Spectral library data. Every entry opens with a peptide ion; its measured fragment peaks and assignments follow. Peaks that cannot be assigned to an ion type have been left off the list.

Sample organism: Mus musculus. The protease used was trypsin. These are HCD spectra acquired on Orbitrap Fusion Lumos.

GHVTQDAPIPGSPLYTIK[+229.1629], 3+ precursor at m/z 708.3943
136.076:122 (Imm-Y)
155.081:146 (internal-PG)
183.149:256 (internal-PI-CO)
185.092:49 (internal-SP)
195.088:238 (b(2))
211.144:169 (internal-PI)
224.103:82 (internal-PGS-H2O)
230.170:320 (tag ion)
242.113:176 (internal-PGS)
294.156:147 (b(3))
376.276:1000 (y(1))
489.360:330 (y(2))
590.408:539 (y(3))
638.289:132 (b(6))
691.316:59 (b(7)-H2O)
735.460:66 (y(4)-H2O)
753.471:449 (y(4))
866.554:129 (y(5))
919.463:225 (b(9))
963.606:144 (y(6))
964.610:162 (y(6) 13C)
1204.712:53 (y(9))
1205.717:75 (y(9) 13C)
Certainty: almost certain, 99%

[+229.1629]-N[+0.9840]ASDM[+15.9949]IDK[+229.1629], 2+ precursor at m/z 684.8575
230.170:257 (tag ion)
317.202:30 (a(1))
345.197:493 (b(1))
376.276:309 (y(1))
416.234:38 (b(2))
491.303:56 (y(2))
590.298:51 (a(4))
604.387:35 (y(3))
618.293:151 (b(4))
652.859:1000 (parent-CH4SO++)
687.424:124 (y(4)-CH4SO)
701.330:29 (b(5)-CH4SO)
814.414:29 (b(6)-CH4SO)
889.483:44 (y(6)-CH4SO)
929.440:133 (b(7)-CH4SO)
960.519:375 (y(7)-CH4SO)
1024.517:57 (y(7))
Certainty: almost certain, 99%

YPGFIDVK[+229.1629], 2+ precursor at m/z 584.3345
120.081:162 (Imm-F)
136.076:302 (Imm-Y)
155.082:337 (internal-PG)
177.102:50 (internal-GF-CO)
205.097:35 (internal-GF)
230.170:183 (tag ion)
233.129:147 (a(2))
261.124:115 (b(2))
302.150:397 (internal-PGF)
318.145:151 (b(3))
376.276:563 (y(1))
415.235:53 (internal-PGFI)
437.219:162 (a(4))
465.214:53 (b(4))
475.345:789 (y(2))
502.803:68 (y(7)++)
530.262:89 (internal-PGFID)
572.361:24 (y(3)-H2O)
590.372:1000 (y(3))
703.456:573 (y(4))
850.524:191 (y(5))
907.545:586 (y(6))
1004.598:55 (y(7))
Certainty: almost certain, 99%